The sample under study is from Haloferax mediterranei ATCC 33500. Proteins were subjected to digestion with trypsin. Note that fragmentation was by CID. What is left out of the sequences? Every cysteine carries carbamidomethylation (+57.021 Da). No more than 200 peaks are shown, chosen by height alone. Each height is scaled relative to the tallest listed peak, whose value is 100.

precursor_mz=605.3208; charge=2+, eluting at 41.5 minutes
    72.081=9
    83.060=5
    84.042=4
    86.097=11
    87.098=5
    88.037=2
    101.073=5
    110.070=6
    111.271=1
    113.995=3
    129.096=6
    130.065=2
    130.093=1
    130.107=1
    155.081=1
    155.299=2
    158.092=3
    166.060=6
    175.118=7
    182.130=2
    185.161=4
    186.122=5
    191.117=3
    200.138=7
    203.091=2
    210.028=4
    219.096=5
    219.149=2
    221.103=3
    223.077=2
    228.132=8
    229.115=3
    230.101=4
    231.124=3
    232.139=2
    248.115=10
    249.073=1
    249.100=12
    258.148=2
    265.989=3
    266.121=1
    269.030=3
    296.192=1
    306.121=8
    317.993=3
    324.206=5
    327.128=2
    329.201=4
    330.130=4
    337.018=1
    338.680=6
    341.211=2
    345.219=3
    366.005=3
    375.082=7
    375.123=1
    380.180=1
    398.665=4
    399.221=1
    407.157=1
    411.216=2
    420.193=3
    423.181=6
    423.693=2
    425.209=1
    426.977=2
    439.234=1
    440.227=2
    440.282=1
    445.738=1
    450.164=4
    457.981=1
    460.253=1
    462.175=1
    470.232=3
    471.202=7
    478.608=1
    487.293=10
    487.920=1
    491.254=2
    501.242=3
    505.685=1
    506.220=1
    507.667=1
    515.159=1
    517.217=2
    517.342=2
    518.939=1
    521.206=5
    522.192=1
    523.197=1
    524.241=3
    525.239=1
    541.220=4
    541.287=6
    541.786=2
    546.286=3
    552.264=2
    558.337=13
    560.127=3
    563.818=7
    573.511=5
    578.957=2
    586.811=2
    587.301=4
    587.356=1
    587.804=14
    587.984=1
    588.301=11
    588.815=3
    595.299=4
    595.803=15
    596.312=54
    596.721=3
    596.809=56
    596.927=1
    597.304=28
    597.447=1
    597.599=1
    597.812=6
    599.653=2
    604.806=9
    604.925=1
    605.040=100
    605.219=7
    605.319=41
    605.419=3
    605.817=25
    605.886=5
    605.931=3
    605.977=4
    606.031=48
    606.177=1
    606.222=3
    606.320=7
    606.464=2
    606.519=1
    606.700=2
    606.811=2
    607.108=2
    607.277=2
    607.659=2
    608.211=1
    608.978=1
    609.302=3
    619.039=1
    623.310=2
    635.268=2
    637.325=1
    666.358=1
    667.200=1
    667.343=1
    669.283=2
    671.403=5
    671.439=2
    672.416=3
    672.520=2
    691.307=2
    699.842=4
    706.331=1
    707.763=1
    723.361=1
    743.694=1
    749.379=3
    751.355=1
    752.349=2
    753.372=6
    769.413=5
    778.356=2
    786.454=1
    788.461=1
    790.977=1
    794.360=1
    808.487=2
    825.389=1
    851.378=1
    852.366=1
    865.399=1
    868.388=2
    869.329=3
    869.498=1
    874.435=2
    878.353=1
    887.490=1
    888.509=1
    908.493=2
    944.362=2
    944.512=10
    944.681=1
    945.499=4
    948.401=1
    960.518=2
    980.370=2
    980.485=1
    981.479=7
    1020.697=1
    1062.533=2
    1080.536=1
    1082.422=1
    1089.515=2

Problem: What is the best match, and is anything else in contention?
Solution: QHGTDLAAALGR (near certain, 99%)

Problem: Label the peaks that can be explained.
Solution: 86.097 -> imm(L/I), 101.073 -> a1, 110.070 -> imm(H), 158.092 -> y1-NH3, 175.118 -> y1, 232.139 -> y2, 248.115 -> b2-H2O, 249.100 -> b2-NH3, 266.121 -> b2, 306.121 -> b3-NH3, 345.219 -> y3, 487.293 -> y5, 521.206 -> b5-H2O, 522.192 -> b5-NH3, 541.287 -> y11²⁺, 541.786 -> y11²⁺ iso1, 558.337 -> y6, 596.312 -> p-H2O²⁺, 596.809 -> p-NH3²⁺, 605.319 -> p²⁺, 605.817 -> p²⁺ iso1, 635.268 -> b6-NH3, 671.403 -> y7, 769.413 -> y8-NH3, 786.454 -> y8, 794.360 -> b8, 865.399 -> b9, 887.490 -> y9, 944.512 -> y10

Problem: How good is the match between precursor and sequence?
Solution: From the calculated m/z, 605.3204, an error of +0.7 ppm follows.

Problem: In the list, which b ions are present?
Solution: b2, b8 and b9.

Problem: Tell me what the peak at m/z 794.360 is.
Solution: At m/z 794.360 the ion is b8, which denotes the first 8 residues (QHGTDLAA), charge 1+.